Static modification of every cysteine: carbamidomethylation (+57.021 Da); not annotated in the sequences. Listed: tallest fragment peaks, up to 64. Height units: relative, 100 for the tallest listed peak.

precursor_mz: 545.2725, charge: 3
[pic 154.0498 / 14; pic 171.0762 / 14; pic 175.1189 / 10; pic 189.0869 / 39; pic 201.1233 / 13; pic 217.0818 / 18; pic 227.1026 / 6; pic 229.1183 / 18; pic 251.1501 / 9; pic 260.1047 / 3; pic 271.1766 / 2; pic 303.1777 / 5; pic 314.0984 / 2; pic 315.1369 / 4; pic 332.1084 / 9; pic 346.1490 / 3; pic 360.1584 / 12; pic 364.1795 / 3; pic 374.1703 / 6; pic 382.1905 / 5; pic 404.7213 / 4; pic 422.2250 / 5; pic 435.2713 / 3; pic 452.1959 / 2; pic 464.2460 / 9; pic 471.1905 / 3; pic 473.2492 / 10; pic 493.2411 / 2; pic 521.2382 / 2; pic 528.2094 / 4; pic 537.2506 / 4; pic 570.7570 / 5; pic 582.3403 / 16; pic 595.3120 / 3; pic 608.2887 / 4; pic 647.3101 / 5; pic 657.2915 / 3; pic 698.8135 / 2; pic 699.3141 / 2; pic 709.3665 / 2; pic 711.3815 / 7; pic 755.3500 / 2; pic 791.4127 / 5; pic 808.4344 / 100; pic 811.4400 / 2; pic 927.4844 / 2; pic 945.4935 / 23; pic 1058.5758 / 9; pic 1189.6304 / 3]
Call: SEDLMLHPEFFLR
Reliability: 0.99
Close rivals: none in contention
PTMs: none
Mass error: -0.8 ppm
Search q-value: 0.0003
Species: Salmo salar
Precursor neutral mass: 1632.796 Da
Marked peaks:
808.4344  y(6)
189.0869  a(2)
945.4935  y(7)
229.1183  int. DL
217.0818  b(2)
582.3403  y(4)
201.1233  int. DL-CO
360.1584  int. DLM
175.1189  y(1)
473.2492  y(7)++
332.1084  b(3)
1058.5758  y(8)
251.1501  int. LH
464.2460  y(7)-H2O++
711.3815  y(5)
227.1026  int. PE
374.1703  int. PEF
382.1905  int. MLH
791.4127  y(6)-NH3
404.7213  y(6)++
595.3120  y(9)++
435.2713  y(3)
314.0984  b(3)-H2O
271.1766  y(2)-NH3
521.2382  int. PEFF
927.4844  y(7)-H2O
709.3665  y(11)++

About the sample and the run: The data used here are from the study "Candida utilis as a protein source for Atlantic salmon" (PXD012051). Biological source: Salmo salar. Sample conditions: material: blood plasma. The peptides come from proteins digested with trypsin. Recorded on Q Exactive.